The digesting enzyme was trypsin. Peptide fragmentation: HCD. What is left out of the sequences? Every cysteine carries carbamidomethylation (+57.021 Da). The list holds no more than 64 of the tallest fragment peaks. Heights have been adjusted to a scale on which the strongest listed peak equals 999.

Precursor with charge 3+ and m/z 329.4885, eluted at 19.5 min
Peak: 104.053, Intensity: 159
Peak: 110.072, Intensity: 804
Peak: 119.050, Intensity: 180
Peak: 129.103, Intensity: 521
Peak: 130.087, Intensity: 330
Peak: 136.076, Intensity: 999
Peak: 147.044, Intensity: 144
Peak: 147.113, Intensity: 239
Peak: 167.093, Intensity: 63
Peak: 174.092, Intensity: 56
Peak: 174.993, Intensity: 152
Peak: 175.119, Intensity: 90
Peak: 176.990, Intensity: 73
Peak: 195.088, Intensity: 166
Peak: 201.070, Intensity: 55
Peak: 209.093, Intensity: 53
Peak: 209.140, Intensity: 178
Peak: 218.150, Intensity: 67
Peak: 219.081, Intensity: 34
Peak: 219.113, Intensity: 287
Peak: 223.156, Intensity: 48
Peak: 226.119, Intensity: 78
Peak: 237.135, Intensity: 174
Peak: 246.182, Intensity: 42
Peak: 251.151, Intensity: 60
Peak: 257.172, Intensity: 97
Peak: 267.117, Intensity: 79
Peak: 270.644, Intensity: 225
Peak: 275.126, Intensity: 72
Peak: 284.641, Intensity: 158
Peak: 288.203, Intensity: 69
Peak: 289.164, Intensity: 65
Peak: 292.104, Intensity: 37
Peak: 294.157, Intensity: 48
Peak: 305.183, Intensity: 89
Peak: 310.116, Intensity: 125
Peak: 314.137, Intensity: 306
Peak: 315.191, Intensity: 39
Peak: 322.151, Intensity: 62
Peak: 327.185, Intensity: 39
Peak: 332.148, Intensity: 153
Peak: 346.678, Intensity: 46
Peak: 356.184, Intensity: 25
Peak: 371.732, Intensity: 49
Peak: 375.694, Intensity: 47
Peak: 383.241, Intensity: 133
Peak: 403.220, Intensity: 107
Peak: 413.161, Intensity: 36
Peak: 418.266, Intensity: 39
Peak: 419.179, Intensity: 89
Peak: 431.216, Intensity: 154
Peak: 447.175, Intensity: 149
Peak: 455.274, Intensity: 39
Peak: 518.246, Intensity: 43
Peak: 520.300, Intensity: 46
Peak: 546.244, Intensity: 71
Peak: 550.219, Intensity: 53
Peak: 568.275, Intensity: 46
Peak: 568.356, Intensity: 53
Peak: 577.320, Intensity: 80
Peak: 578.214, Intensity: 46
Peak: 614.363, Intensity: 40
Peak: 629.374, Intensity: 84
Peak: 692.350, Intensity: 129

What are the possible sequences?
YMDGHHVK 0.99

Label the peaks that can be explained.
| m/z | ion |
|---|---|
| 136.076 | immonium Y |
| 110.072 | immonium H |
| 129.103 | y1-H2O |
| 130.087 | y1-NH3 |
| 147.113 | y1 |
| 104.053 | immonium M |
| 447.175 | DGHH internal |
| 383.241 | y3 |
| 692.350 | y6 |
| 310.116 | DGH internal |
| 577.320 | y5 |
| 267.117 | a2 |
| 289.164 | y5^2+ |
| 520.300 | y4 |
| 346.678 | y6^2+ |
| 246.182 | y2 |
Probably co-isolated: HGHVHLSAK (3+, m/z 329.18): b2 195.088, y2 218.150, y3 305.183, b3 332.148, y4 418.266, b4 431.216, b5 568.275